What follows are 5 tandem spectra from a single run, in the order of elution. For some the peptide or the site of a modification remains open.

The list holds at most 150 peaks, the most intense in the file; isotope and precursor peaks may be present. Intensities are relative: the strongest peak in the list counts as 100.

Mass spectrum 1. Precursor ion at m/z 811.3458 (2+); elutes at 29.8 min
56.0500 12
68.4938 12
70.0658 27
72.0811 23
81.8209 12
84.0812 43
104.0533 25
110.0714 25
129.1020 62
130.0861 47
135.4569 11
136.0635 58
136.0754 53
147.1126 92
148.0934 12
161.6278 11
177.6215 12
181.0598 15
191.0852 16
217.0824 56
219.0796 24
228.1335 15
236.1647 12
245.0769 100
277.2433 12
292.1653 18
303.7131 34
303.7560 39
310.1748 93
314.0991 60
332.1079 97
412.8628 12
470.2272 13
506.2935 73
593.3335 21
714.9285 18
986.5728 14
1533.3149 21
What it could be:
  DESMENDAHSPVYK (90%)
Modified residues: none
Theoretical neutral mass: 1620.6726 Da
Fragment assignments: 245.0769 = b_2, 332.1079 = b_3, 310.1748 = y_2, 147.1126 = y_1, 506.2935 = y_4, 129.1020 = y_1-H2O, 314.0991 = b_3-H2O, 217.0824 = a_2, 136.0754 = Imm-Y, 130.0861 = y_1-NH3, 84.0812 = Imm-K-NH3, 70.0658 = Imm-P, 104.0533 = Imm-M, 110.0714 = Imm-H, 219.0796 = internal-SM, 72.0811 = Imm-V, 593.3335 = y_5, 292.1653 = y_2-H2O, 191.0852 = internal-SM-CO

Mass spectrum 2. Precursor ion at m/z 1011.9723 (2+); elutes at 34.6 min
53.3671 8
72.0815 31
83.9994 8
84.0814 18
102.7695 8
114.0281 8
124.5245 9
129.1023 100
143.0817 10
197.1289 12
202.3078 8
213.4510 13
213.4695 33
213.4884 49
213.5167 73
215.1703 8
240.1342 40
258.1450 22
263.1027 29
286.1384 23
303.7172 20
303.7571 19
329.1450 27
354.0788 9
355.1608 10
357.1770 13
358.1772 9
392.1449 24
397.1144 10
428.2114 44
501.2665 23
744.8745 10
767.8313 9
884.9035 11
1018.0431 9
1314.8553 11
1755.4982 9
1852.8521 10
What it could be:
  FDEKPEESVISNM(ox)PEQK (60%)
  something else (40%)
Fragment assignments: 129.1023 = y_1-H2O, 72.0815 = Imm-V, 263.1027 = b_2, 392.1449 = b_3, 501.2665 = y_4, 258.1450 = y_2-NH3, 84.0814 = Imm-K-NH3

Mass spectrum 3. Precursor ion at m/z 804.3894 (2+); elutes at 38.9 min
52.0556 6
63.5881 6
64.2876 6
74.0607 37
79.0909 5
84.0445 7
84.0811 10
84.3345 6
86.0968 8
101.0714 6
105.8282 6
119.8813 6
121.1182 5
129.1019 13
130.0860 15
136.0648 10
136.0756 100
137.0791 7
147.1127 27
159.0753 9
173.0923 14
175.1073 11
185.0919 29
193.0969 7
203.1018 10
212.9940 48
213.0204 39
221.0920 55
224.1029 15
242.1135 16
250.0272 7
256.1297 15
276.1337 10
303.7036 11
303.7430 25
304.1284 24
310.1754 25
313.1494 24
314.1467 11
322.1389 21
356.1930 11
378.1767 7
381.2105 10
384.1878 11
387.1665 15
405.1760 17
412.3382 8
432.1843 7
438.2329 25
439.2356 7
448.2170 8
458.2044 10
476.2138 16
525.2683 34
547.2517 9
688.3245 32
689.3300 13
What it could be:
  YGTTAANQIYSGAYK (99%)
Modified residues: none
Theoretical neutral mass: 1606.7627 Da
Fragment assignments: 136.0756 = Imm-Y, 221.0920 = b_2, 74.0607 = Imm-T, 525.2683 = y_5, 688.3245 = y_6, 185.0919 = internal-TT-H2O, 147.1127 = y_1, 438.2329 = y_4, 310.1754 = y_2, 304.1284 = b_3-H2O, 322.1389 = b_3, 405.1760 = b_4-H2O, 476.2138 = b_5-H2O, 130.0860 = y_1-NH3, 173.0923 = internal-TA, 129.1019 = y_1-H2O, 689.3300 = y_6 iso1, 356.1930 = internal-NQI, 175.1073 = internal-TT-CO, 314.1467 = internal-ANQ, 381.2105 = y_3, 203.1018 = internal-TT, 84.0811 = Imm-K-NH3, 159.0753 = internal-GT, 547.2517 = b_6-H2O, 86.0968 = Imm-L/I, 439.2356 = y_4 iso1, 137.0791 = Imm-Y iso1, 193.0969 = a_2, 84.0445 = Imm-Q-NH3, 101.0714 = Imm-Q

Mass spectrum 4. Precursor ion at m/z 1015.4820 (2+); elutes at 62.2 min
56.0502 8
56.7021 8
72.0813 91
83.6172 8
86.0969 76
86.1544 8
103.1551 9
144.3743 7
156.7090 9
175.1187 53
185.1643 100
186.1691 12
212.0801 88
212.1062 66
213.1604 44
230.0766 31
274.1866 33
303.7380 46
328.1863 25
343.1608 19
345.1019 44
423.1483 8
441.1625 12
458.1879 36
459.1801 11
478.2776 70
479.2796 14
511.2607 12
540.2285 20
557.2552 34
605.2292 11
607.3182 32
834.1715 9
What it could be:
  VLDNDLM(ox)FDGSSIEGFVR (90%)
Modified residues: oxidation on M7
Theoretical neutral mass: 2028.9463 Da
Protein: Glutamine synthetase (FTRO_0021440, A0A3F3GY18)
Fragment assignments: 185.1643 = a_2, 72.0813 = Imm-V, 86.0969 = Imm-L/I, 478.2776 = y_4, 175.1187 = y_1, 213.1604 = b_2, 345.1019 = internal-DND, 458.1879 = internal-LDND, 557.2552 = b_5, 274.1866 = y_2, 607.3182 = y_5, 230.0766 = internal-DN, 328.1863 = b_3, 540.2285 = b_5-NH3, 343.1608 = internal-LDN, 479.2796 = y_4 iso1, 186.1691 = a_2 iso1

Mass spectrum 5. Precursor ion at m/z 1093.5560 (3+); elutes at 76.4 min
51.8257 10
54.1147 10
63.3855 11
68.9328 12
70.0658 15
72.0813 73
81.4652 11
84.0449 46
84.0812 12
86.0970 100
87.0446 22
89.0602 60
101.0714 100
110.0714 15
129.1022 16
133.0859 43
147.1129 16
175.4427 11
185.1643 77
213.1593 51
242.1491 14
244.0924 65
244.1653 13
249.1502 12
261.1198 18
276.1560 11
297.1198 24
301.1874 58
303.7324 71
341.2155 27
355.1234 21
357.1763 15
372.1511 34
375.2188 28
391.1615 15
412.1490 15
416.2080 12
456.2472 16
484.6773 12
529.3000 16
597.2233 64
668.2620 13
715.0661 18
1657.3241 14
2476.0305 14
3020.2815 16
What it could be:
  VLQDQFGVEVATMTTIHAFTSTQMILDGPK (90%)
Modified residues: none
Theoretical neutral mass: 3277.6363 Da
Protein: Glyceraldehyde-3-phosphate dehydrogenase (gapA1, A0A3F3H9C5)
Fragment assignments: 86.0970 = Imm-L/I, 101.0714 = Imm-Q, 185.1643 = a_2, 72.0813 = Imm-V, 301.1874 = y_3, 213.1593 = b_2, 84.0449 = Imm-E-H2O, 372.1511 = internal-QDQ, 341.2155 = b_3, 147.1129 = y_1, 129.1022 = y_1-H2O, 529.3000 = y_5, 456.2472 = b_4, 70.0658 = Imm-P, 110.0714 = Imm-H, 391.1615 = internal-DQF, 357.1763 = internal-LQD, 244.1653 = y_2, 84.0812 = Imm-K-NH3, 416.2080 = y_4

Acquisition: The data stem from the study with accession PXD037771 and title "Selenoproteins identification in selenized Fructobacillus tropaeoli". In terms of species, the sample is from Fructobacillus tropaeoli. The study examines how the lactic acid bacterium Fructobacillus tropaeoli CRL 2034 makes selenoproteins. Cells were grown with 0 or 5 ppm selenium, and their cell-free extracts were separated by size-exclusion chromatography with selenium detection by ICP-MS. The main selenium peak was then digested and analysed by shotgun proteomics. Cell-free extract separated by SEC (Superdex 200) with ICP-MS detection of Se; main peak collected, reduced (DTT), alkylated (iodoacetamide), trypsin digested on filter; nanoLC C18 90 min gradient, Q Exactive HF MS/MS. The sample: strain: CRL 2034; material: cell-free extract; medium: MRSf; time: 24 h growth; extract: size-exclusion chromatography selenium peak fraction, trypsin digest. The protein sample was treated with trypsin for digestion. Recorded with HCD fragmentation (instrument: Q Exactive HF).